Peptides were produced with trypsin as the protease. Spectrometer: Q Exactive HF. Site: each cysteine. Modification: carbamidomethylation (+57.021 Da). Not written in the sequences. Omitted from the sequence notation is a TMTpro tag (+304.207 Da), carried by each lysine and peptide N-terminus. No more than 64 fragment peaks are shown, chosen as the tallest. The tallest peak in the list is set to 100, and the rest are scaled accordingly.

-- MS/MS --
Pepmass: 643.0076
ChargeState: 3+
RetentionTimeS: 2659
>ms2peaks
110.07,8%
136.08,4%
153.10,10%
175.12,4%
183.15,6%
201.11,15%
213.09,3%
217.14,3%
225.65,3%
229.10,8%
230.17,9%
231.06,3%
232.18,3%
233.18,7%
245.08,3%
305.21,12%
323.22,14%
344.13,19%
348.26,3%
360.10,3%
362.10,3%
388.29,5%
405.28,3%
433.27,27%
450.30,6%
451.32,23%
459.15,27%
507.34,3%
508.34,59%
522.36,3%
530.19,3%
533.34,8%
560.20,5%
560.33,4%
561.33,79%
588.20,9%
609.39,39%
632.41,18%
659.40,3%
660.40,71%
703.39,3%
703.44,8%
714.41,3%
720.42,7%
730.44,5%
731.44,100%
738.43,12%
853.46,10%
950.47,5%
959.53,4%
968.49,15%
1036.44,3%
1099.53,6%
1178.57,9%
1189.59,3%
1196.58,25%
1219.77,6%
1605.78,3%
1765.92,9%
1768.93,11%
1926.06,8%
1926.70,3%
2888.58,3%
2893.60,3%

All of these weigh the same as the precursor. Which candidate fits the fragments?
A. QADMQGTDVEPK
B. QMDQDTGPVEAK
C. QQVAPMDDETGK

Which one? C, QQVAPMDDETGK.

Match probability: 0.99
Peak identities:
  201.11 int(PM-CO)
  229.10 int(PM)
  231.06 int(DD)
  245.08 int(DE)
  305.21 tag ion
  344.13 int(PMD)
  360.10 int(DDE)
  362.10 int(MDD)
  405.28 a1
  433.27 b1
  451.32 y1
  459.15 int(PMDD)
  508.34 y2
  533.34 a2
  561.33 b2
  588.20 int(PMDDE)
  609.39 y3
  632.41 a3
  660.40 b3
  703.44 a4
  714.41 b4-NH3
  720.42 y4-H2O
  731.44 b4
  738.43 y4
  853.46 y5
  950.47 y6-H2O
  959.53 b6
  968.49 y6
  1099.53 y7
  1178.57 y8-H2O
  1189.59 b8
  1196.58 y8